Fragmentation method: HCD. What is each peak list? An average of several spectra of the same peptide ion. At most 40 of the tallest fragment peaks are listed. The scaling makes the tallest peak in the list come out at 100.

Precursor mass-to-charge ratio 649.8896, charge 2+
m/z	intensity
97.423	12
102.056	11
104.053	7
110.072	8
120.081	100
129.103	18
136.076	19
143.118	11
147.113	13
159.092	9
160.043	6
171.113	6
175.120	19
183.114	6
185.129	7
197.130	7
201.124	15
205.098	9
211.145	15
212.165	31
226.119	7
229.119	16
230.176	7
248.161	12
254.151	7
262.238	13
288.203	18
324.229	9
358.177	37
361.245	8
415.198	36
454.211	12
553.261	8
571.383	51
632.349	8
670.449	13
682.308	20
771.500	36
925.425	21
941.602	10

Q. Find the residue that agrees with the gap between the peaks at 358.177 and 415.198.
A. It works out to 57.021, which fits glycine (G) (residue mass 57.021).

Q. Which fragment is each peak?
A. imm(F) = 120.081, y1-18 = 129.103, internal GL-28 = 143.118, y1 = 147.113, internal GL = 171.113, a2 = 183.114, internal VP = 197.130, internal TV = 201.124, internal FG = 205.098, internal PL = 211.145, y2 = 248.161, internal PLI = 324.229, b3 = 358.177, y3 = 361.245, b4 = 415.198, y5 = 571.383, y6 = 670.449, y7 = 771.500, y9 = 941.602

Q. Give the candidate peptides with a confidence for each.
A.
1) Q[Gln->pyro-Glu]VFGLTVPLITK (confidence 99%)

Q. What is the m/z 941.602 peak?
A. You are looking at y9 at m/z 941.602, which corresponds to the last 9 residues (GLTVPLITK), charge 1+.

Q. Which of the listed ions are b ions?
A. b3 and b4.